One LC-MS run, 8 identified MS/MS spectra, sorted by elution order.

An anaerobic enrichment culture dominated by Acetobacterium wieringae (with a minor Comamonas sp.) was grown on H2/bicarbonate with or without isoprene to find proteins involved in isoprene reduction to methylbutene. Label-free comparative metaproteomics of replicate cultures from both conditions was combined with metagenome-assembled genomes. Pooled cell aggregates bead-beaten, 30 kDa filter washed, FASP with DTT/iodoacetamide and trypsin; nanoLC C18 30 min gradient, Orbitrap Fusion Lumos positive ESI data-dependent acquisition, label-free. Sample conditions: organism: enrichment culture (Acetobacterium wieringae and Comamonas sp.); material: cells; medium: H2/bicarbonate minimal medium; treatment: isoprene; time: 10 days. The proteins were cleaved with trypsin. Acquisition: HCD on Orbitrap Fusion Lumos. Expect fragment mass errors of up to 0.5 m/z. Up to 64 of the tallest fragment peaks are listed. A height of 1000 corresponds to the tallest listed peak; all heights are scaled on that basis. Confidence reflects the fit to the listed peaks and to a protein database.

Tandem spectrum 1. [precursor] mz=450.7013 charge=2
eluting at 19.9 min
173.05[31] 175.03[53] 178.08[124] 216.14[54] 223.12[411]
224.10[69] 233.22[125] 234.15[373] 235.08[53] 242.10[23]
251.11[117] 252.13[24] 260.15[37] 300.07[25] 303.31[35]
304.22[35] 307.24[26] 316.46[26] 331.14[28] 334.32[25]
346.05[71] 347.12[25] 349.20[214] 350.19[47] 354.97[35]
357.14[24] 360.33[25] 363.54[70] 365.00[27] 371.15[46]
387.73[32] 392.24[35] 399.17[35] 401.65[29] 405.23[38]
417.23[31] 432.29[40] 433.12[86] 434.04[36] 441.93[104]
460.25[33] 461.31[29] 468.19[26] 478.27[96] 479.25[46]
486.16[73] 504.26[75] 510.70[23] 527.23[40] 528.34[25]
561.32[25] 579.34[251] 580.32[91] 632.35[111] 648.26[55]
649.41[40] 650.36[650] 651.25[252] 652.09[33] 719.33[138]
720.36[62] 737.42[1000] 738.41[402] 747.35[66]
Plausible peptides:
1. YSATEDSK | 99%
Modifications: none | Share of listed intensity explained: 71% | Order taken from the database: S7-K8
Marked peaks: 234.15 -> y2 | 349.20 -> y3 | 478.27 -> y4 | 579.34 -> y5 | 650.36 -> y6 | 737.42 -> y7 | 251.11 -> b2 | 216.14 -> y2-18 | 460.25 -> y4-18 | 561.32 -> y5-18 | 632.35 -> y6-18 | 719.33 -> y7-18 | 233.22 -> b2-18 | 405.23 -> b4-18 | 223.12 -> a2 | 441.93 -> prec-18^2 | 350.19 -> y3 iso1 | 580.32 -> y5 iso1 | 651.25 -> y6 iso1 | 738.41 -> y7 iso1

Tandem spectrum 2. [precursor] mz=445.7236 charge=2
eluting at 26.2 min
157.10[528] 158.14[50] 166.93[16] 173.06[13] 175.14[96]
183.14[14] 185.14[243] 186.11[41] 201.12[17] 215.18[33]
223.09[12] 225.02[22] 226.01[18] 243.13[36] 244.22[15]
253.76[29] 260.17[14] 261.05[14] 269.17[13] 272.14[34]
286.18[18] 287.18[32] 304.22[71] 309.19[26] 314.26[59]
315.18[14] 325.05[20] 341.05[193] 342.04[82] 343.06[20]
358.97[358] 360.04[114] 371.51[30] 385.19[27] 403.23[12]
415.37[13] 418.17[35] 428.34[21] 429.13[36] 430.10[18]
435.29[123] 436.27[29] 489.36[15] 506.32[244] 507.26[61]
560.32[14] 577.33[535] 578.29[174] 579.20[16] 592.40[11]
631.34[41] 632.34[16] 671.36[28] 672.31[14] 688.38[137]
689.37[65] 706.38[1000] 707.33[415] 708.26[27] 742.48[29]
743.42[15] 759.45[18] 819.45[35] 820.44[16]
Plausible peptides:
1. ALEAAMER | 99%
Modifications: none | Share of listed intensity explained: 71% | Order taken from the database: none
Marked peaks: 175.14 -> y1 | 304.22 -> y2 | 435.29 -> y3 | 506.32 -> y4 | 253.76 -> y4^2 | 577.33 -> y5 | 706.38 -> y6 | 819.45 -> y7 | 185.14 -> b2 | 314.26 -> b3 | 385.19 -> b4 | 287.18 -> y2-17 | 418.17 -> y3-17 | 157.10 -> a2 | 428.34 -> a5 | 688.38 -> y6-18 or a7 | 436.27 -> y3 iso1 | 507.26 -> y4 iso1 | 578.29 -> y5 iso1 | 707.33 -> y6 iso1 | 820.44 -> y7 iso1

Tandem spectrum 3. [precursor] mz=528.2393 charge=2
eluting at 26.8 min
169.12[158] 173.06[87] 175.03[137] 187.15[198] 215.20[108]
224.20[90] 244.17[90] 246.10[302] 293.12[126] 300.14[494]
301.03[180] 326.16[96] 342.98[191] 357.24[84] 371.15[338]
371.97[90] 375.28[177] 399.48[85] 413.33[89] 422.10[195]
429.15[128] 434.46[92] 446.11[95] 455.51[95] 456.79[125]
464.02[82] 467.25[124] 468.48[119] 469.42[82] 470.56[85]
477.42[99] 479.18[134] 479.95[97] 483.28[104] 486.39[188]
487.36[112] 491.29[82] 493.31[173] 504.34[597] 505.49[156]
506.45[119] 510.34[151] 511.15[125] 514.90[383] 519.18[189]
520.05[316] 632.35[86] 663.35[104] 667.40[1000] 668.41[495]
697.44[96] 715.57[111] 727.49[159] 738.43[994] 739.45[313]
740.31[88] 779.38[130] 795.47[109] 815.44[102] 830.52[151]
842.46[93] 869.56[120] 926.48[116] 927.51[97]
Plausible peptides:
1. EGMAYEEVK | 99%
Modifications: none | Share of listed intensity explained: 50% | Order taken from the database: V8-K9
Marked peaks: 246.10 -> y2 | 375.28 -> y3 | 504.34 -> y4 | 667.40 -> y5 | 738.43 -> y6 | 869.56 -> y7 | 926.48 -> y8 | 464.02 -> y8^2 | 187.15 -> b2 | 357.24 -> y3-18 | 169.12 -> b2-18 | 300.14 -> b3-18 | 371.15 -> b4-18 | 663.35 -> b6-18 | 371.97 -> b4-18 iso1 | 505.49 -> y4 iso1 | 668.41 -> y5 iso1 | 739.45 -> y6 iso1

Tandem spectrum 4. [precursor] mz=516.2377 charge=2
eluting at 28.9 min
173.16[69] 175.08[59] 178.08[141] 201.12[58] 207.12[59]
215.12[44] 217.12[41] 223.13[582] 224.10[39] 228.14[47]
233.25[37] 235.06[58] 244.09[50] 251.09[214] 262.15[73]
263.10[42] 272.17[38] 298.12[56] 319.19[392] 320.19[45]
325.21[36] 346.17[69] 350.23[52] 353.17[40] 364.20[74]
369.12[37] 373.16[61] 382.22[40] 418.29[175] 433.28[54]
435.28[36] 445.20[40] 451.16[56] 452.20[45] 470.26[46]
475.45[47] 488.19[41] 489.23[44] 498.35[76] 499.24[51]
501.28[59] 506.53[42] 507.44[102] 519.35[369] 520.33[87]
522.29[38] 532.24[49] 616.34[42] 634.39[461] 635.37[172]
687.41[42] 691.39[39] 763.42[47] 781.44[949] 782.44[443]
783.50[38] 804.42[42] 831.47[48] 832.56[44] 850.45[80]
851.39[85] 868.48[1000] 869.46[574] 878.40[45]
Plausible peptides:
1. YSFDTVGDK | 99%
Modifications: none | Share of listed intensity explained: 72% | Order taken from the database: D8-K9
Marked peaks: 262.15 -> y2 | 319.19 -> y3 | 418.29 -> y4 | 519.35 -> y5 | 634.39 -> y6 | 781.44 -> y7 | 868.48 -> y8 | 251.09 -> b2 | 501.28 -> y5-18 | 616.34 -> y6-18 | 763.42 -> y7-18 | 850.45 -> y8-18 | 851.39 -> y8-17 | 223.13 -> a2 | 507.44 -> prec-18^2 | 520.33 -> y5 iso1 | 635.37 -> y6 iso1 | 782.44 -> y7 iso1 | 869.46 -> y8 iso1

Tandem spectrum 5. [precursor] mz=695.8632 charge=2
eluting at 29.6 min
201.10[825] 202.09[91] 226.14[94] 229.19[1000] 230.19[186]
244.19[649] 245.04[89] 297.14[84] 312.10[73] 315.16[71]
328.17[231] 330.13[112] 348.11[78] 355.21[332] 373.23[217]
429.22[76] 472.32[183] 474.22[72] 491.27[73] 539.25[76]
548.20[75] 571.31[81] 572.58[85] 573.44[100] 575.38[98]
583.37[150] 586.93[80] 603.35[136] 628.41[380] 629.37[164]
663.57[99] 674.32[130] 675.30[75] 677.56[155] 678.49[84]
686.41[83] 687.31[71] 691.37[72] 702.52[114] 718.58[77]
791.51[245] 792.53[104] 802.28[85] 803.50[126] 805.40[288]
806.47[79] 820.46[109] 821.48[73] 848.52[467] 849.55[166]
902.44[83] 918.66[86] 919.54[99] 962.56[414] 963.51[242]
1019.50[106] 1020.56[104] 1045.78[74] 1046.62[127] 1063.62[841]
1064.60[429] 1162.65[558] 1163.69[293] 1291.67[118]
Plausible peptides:
1. VEVTNGYGVVEPK | 99%
Modifications: none | Share of listed intensity explained: 73% | Order taken from the database: P12-K13
Marked peaks: 244.19 -> y2 | 373.23 -> y3 | 472.32 -> y4 | 571.31 -> y5 | 628.41 -> y6 | 791.51 -> y7 | 848.52 -> y8 | 962.56 -> y9 | 1063.62 -> y10 | 1162.65 -> y11 | 1291.67 -> y12 | 229.19 -> b2 | 328.17 -> b3 | 429.22 -> b4 | 820.46 -> b8 | 919.54 -> b9 | 226.14 -> y2-18 | 355.21 -> y3-18 | 1046.62 -> y10-17 | 583.37 -> b6-17 | 803.50 -> b8-17 | 902.44 -> b9-17 | 201.10 -> a2 | 629.37 -> y6 iso1 | 792.53 -> y7 iso1 | 821.48 -> b8 iso1 | 849.55 -> y8 iso1 | 963.51 -> y9 iso1 | 1064.60 -> y10 iso1 | 1163.69 -> y11 iso1

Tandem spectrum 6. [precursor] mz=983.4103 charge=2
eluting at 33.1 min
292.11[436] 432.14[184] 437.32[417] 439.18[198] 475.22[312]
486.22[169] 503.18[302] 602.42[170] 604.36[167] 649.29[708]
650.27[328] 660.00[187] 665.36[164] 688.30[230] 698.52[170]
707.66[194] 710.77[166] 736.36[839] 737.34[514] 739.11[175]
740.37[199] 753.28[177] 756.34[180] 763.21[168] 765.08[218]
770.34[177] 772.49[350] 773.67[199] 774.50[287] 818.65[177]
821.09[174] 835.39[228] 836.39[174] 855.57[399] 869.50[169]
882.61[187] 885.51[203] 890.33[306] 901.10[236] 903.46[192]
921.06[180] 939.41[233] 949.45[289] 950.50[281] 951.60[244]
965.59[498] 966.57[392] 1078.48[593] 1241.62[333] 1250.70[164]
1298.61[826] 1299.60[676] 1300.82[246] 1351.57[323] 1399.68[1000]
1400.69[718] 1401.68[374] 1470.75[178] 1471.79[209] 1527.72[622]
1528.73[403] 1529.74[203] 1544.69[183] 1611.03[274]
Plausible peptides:
1. SGFM(ox)GATGYENVSPDMMR | 99%
Modifications: oxidation on M4 | Share of listed intensity explained: 47% | Order taken from the database: S1-F3, P14-D15, M16-R18
Marked peaks: 437.32 -> y3 | 649.29 -> y5 | 736.36 -> y6 | 835.39 -> y7 | 949.45 -> y8 | 1078.48 -> y9 | 1241.62 -> y10 | 1298.61 -> y11 | 1399.68 -> y12 | 1470.75 -> y13 | 1527.72 -> y14 | 292.11 -> b3 | 439.18 -> b4 | 650.27 -> y5 iso1 | 737.34 -> y6 iso1 | 1299.60 -> y11 iso1 | 1400.69 -> y12 iso1 | 1528.73 -> y14 iso1

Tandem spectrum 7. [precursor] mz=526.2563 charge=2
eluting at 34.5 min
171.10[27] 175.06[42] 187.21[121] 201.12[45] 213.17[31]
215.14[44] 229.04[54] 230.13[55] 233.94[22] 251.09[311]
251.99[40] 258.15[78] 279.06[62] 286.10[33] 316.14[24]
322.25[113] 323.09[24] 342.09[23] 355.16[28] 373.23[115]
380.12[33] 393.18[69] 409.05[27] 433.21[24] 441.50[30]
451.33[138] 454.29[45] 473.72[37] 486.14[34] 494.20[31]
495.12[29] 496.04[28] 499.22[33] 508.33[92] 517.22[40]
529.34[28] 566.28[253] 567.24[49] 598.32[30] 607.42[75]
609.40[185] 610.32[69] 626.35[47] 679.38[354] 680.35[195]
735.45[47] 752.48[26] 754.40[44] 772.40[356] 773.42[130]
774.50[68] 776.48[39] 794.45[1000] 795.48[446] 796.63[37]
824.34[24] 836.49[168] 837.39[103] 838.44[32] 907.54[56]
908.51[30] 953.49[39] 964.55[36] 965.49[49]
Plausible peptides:
1. SGIDLDEFR | 99%
Modifications: none | Share of listed intensity explained: 51% | Order taken from the database: F8-R9
Marked peaks: 322.25 -> y2 | 451.33 -> y3 | 566.28 -> y4 | 679.38 -> y5 | 794.45 -> y6 | 907.54 -> y7 | 454.29 -> y7^2 | 964.55 -> y8 | 258.15 -> b3 | 373.23 -> b4 | 776.48 -> y6-18 | 355.16 -> b4-18 | 230.13 -> a3 | 567.24 -> y4 iso1 | 680.35 -> y5 iso1 | 795.48 -> y6 iso1 | 908.51 -> y7 iso1

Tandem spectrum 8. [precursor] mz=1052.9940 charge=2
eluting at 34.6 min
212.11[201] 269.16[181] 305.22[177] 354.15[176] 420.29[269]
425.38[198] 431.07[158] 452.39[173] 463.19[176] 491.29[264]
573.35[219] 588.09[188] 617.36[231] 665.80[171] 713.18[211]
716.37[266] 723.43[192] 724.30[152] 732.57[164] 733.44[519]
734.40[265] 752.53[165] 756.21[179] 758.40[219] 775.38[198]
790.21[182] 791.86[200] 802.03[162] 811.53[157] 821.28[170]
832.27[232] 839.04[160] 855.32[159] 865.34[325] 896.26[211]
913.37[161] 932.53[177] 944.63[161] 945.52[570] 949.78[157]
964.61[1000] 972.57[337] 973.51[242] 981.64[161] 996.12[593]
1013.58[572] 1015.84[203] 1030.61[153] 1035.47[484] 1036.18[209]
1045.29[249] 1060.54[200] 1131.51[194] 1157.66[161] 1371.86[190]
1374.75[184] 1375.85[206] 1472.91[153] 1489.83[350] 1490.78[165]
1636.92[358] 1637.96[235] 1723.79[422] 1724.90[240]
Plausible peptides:
1. NPGLSFDNEADLVNQADGTK | 99%
Modifications: none | Share of listed intensity explained: 37% | Order taken from the database: N8-E9, L12-V13, N14-Q15, G18-K20
Marked peaks: 305.22 -> y3 | 420.29 -> y4 | 491.29 -> y5 | 733.44 -> y7 | 945.52 -> y9 | 1060.54 -> y10 | 1131.51 -> y11 | 1374.75 -> y13 | 1489.83 -> y14 | 1636.92 -> y15 | 1723.79 -> y16 | 996.12 -> y19^2 | 212.11 -> b2 | 269.16 -> b3 | 716.37 -> y7-17 | 452.39 -> b5-17 | 734.40 -> y7 iso1 | 1490.78 -> y14 iso1 | 1637.96 -> y15 iso1 | 1724.90 -> y16 iso1